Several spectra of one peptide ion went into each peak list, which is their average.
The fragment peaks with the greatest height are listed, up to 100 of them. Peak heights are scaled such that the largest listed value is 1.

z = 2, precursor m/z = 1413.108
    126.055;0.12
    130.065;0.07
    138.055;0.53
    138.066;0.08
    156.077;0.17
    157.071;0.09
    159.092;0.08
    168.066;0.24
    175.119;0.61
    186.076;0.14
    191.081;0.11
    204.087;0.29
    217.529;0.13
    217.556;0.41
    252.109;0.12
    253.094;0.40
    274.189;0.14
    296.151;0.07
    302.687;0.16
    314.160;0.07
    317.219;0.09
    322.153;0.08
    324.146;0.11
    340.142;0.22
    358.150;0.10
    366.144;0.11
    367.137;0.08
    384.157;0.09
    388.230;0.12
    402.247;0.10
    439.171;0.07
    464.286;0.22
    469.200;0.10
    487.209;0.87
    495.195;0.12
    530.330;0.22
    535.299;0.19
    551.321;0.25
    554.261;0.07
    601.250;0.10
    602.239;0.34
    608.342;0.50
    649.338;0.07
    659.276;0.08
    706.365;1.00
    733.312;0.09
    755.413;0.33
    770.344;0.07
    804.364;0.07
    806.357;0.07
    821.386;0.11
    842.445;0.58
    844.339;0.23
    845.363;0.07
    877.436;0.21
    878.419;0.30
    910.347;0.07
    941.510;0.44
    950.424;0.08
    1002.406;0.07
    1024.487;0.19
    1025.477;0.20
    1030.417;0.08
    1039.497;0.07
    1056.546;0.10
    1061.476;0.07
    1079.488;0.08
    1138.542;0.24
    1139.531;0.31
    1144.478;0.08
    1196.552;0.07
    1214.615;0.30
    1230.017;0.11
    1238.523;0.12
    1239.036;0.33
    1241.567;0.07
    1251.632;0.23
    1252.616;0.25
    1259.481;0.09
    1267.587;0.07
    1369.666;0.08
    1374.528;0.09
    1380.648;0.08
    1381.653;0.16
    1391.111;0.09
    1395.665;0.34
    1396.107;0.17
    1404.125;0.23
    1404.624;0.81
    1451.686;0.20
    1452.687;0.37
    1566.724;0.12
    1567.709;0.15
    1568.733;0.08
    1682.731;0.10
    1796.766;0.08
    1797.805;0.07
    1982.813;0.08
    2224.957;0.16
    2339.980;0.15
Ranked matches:
* YWHDGGQWNDDAELNFGNGNFNVR (confidence 40%)
* YWHNGGQWNDDAELNFGN[Deamidated]GNFNVR (confidence 30%)
* YWHN[Deamidated]GGQWNDDAELNFGNGNFNVR (confidence 15%)
* other (confidence 15%)
Interpreted peaks (best match): 175.119 -> y1 +R, 274.189 -> y2 +V, 388.230 -> y3 +N, 535.299 -> y4 +F, 649.338 -> y5 +N, 706.365 -> y6 +G, 877.436 -> y8 +GN, 1024.487 -> y9 +F, 1138.542 -> y10 +N, 1251.632 -> y11 +L, 1380.648 -> y12 +E, 1451.686 -> y13 +A, 1566.724 -> y14 +D, 1238.523 -> y22++, 487.209 -> b3 +YWH, 602.239 -> b4 +D, 659.276 -> b5 +G, 844.339 -> b7 +GQ, 1030.417 -> b8 +W, 1144.478 -> b9 +N, 1259.481 -> b10 +D, 1374.528 -> b11 +D, 1230.017 -> y22-NH3++, 469.200 -> b3-H2O, 322.153 -> a2, 1404.125 -> parent-H2O++, 1404.624 -> parent-NH3++, 367.137 -> int. HDGG, 439.171 -> int. WHD, 159.092 -> Imm-W, 1025.477 -> y9 isotope, 1139.531 -> y10 isotope, 1239.036 -> y22++ isotope, 1252.616 -> y11 isotope, 1567.709 -> y14 isotope, 1568.733 -> y14 2nd isotope

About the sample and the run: Taxon: Escherichia coli. MS2 fragmentation method: HCD.